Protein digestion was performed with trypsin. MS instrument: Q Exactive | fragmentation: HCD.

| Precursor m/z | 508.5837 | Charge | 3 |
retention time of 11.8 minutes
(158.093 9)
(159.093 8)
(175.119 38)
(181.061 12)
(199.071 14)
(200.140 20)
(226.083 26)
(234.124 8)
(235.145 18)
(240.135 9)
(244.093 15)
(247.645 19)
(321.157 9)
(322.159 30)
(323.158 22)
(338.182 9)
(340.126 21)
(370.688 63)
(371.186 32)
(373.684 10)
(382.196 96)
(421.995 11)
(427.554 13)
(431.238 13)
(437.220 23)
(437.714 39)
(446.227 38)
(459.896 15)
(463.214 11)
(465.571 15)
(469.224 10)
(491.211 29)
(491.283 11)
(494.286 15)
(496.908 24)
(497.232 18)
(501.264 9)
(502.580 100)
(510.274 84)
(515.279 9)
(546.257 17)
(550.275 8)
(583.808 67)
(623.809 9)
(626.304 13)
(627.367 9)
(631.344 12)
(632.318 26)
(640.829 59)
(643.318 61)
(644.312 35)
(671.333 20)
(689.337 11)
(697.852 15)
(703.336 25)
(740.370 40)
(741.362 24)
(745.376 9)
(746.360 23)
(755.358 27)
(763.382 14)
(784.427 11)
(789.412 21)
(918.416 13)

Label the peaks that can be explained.
y(1) (175.12), y(2) (338.18), y(3) (494.29), y(3)^2 (247.65), y(6) (763.38), y(6)^2 (382.20), y(7)^2 (446.23), y(8)^2 (510.27), y(9)^2 (583.81), y(10)^2 (640.83), y(10)^3 (427.55), y(11)^2 (697.85), y(11)^3 (465.57), b(2) (244.09), y(1)-17 (158.09), y(2)-17 (321.16), y(6)-18 (745.38), y(6)-17 (746.36), y(6)-17^2 (373.68), y(7)-18^2 (437.22), y(7)-17^2 (437.71), y(8)-18^2 (501.26), y(10)-17^2 (632.32), y(11)-17^2 (689.34), b(2)-18 (226.08), b(3)-18 (340.13), precursor-18^3 (502.58)

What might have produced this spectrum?
ENNFKQPGDRYR, probability 99%